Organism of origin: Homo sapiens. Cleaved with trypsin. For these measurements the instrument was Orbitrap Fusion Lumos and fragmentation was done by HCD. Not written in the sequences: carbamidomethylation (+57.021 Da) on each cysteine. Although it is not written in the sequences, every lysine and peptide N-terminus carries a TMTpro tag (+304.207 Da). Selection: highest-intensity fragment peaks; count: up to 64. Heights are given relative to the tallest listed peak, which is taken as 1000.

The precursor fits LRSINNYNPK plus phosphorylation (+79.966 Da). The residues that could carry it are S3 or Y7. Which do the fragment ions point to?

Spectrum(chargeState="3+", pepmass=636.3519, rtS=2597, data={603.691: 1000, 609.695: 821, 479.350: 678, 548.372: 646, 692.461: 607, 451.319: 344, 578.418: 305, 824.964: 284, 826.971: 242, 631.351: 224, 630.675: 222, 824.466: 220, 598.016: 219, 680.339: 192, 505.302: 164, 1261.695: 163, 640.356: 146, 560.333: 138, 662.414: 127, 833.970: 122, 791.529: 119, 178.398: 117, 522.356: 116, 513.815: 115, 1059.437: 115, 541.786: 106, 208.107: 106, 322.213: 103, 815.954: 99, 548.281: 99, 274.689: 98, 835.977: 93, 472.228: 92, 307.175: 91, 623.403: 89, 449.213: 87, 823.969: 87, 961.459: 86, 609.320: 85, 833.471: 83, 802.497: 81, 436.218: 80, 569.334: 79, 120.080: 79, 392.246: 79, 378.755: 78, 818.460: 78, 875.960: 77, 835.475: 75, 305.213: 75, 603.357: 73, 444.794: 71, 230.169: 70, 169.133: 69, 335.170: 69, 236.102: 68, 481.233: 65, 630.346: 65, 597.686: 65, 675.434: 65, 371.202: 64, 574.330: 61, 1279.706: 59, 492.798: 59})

Result: site S3, LRS(+79.97)INNYNPK. Agreement with b3++ at 371.202 and b6++ at 541.786 is found for S3 but not for Y7.

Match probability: 99%
Peak identities: 274.69 (y2++); 305.21 (intact tag); 322.21 (b3-H3PO4++); 371.20 (b3++); 378.76 (b4-H3PO4++); 451.32 (y1); 492.80 (b6-H3PO4++); 541.79 (b6++); 548.37 (y2); 574.33 (b7-H3PO4++); 603.69 (prec-H3PO4+++); 630.35 (prec-H2O+++); 630.68 (prec-NH3+++); 631.35 (b8-H3PO4++); 662.41 (y3); 680.34 (b8++); 1261.70 (b8-H3PO4)